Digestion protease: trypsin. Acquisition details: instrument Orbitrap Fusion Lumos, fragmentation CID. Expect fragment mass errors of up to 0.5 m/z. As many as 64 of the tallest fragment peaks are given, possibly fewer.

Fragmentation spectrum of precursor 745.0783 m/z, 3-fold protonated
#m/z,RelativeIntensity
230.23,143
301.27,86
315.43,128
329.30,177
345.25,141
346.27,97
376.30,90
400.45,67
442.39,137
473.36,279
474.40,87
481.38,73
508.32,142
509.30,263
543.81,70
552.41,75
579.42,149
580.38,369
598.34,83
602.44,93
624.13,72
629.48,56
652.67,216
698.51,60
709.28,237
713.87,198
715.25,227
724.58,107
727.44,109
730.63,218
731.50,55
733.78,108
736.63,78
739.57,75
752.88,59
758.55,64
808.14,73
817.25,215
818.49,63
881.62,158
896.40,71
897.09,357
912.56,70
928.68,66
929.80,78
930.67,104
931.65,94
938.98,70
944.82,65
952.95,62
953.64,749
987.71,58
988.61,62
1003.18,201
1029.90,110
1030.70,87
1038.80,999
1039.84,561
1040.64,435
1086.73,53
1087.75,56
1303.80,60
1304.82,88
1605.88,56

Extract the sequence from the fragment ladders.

Neutral precursor mass: 2232.213 Da, from m/z 745.0783 at charge 3+.

We read the y series from the C-terminus, starting from water plus a proton (19.018):
y1 376.30: +357.28 = K(+229.16)
y2 473.36: +97.06 = P
y3 629.48: +156.12 = R
y4 758.55: +129.07 = E
y6 928.68: +170.13 = possibly A + V, or G + L/I
y7 1029.90: +101.22 = T
y8 1086.73: +56.83 = G
y10 1303.80: +217.07 = possibly C(+57.02) + G
Step from the last y ion to MH+: 929.42 = residues left unassigned

Reading from the N-terminal end, the b series starts at a proton (1.007):
b1 329.30: +328.29 = V with the terminal +229.16
b2 442.39: +113.09 = L/I
b3 602.44: +160.05 = C(+57.02)
b4 730.63: +128.19 = Q
b6 930.67: +200.04 = possibly A + E, or L/I + S, or T + V
b7 987.71: +57.04 = G

Joining the ladders at b 987.71 and y 1086.73: 159.79 = C(+57.02)

These singly charged ions give only part of the sequence: [+229.1629]-VLC[+57.0215]Q[200.04]GC[+57.0215]GT[170.13]ERPK[+229.1629]. L stands for leucine or isoleucine, which have the same mass.

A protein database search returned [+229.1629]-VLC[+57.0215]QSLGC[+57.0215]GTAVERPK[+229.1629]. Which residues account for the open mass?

The gap of 200.04 is SL, calculated 200.116.
The gap of 170.13 is AV, calculated 170.106.
Its calculated mass is 2232.212 Da, and the precursor gives 2232.213.

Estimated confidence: 99%
Labelled peaks: 301.27 = a1 | 315.43 = y3^2+ | 329.30 = b1 | 376.30 = y1 | 442.39 = b2 | 473.36 = y2 | 474.40 = y2 13C | 543.81 = y8^2+ | 598.34 = y14^3+ | 602.44 = b3 | 624.13 = y9^2+ | 629.48 = y3 | 652.67 = y10^2+ | 709.28 = y11^2+ | 730.63 = b4 | 731.50 = b4 13C | 752.88 = y12^2+ | 758.55 = y4 | 896.40 = y14^2+ | 912.56 = b6-H2O | 928.68 = y6 | 929.80 = b15^2+ | 930.67 = b6 | 952.95 = y15^2+ | 987.71 = b7 | 1029.90 = y7 | 1030.70 = y7 13C | 1086.73 = y8 | 1303.80 = y10